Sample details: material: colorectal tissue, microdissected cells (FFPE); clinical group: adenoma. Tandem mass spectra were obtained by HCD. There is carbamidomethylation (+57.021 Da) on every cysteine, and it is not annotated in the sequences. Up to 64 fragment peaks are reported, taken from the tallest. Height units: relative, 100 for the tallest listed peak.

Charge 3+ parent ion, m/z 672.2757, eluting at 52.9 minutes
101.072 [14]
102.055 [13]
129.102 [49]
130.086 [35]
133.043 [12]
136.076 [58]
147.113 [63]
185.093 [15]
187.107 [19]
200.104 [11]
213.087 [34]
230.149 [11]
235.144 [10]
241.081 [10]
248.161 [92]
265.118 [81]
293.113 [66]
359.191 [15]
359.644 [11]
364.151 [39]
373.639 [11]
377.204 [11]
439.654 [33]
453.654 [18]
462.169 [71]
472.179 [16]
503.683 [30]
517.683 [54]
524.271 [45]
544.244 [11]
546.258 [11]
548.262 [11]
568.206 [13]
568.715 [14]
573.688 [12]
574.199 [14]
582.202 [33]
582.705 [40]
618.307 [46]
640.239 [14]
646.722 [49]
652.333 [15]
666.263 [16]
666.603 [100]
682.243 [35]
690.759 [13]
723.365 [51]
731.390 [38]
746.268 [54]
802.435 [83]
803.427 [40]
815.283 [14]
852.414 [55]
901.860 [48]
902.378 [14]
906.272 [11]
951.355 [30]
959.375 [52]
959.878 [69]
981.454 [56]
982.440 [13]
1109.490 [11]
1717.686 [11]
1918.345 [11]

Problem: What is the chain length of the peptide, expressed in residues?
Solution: It has 16 residues.

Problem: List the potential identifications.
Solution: PDCRGCCQEEAQFETK (very high, 99%)

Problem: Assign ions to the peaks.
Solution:
  147.113 y1
  248.161 y2
  377.204 y3
  524.271 y4
  652.333 y5
  723.365 y6
  852.414 y7
  981.454 y8
  1109.490 y9
  901.860 y14++
  959.375 y15++
  213.087 b2
  265.118 b4++
  746.268 b6
  373.639 b6++
  453.654 b7++
  517.683 b8++
  582.202 b9++
  646.722 b10++
  682.243 b11++
  129.102 y1-H2O
  130.086 y1-NH3
  230.149 y2-H2O
  359.191 y3-H2O
  546.258 y9-H2O++
  573.688 b9-NH3++
  185.093 a2
  666.263 precursor-H2O+++
  666.603 precursor-NH3+++
  200.104 int AQ
  101.072 imm Q
  102.055 imm E
  133.043 imm C(cam)
  582.705 b9++ isotope
  959.878 y15++ isotope

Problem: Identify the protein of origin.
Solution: Selenoprotein F (SELENOF, O60613), residues 68 to 83.

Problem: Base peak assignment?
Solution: It is precursor-NH3+++ at m/z 666.603: the whole peptide after loss of ammonia.